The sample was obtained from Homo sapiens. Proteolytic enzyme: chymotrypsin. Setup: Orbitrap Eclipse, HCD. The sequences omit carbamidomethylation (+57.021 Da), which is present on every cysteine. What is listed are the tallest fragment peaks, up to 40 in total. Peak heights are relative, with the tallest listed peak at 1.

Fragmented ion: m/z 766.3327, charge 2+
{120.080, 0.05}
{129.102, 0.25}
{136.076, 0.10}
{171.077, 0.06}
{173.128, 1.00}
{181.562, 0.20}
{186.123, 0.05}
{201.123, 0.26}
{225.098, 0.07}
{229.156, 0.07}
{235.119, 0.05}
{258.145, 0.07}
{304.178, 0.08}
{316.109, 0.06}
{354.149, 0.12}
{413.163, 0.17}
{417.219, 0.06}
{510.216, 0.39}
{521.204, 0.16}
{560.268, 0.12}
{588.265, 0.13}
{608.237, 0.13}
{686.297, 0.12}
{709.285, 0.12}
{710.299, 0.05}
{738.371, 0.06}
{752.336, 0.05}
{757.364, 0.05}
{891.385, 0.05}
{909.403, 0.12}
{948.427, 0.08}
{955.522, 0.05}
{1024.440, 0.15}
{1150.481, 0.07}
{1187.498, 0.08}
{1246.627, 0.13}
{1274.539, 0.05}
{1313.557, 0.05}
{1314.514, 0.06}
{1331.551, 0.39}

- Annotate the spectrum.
  136.076 = imm(Y); 173.128 = a(2); 201.123 = b(2); 225.098 = int. SH; 258.145 = b(3); 521.204 = y(4); 608.237 = y(5); 709.285 = y(6); 710.299 = b(7); 891.385 = y(8)-H2O; 909.403 = y(8); 1024.440 = y(9); 1187.498 = y(10); 1274.539 = y(11); 1331.551 = y(12)

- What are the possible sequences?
  1. TVGSYDSLTSHSDY, probability 0.99

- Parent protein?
  SH3 and multiple ankyrin repeat domains protein 3 (SHANK3, Q9BYB0), residues 627 to 640.

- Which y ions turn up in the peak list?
  y4, y5, y6, y8, y9, y10, y11 and y12.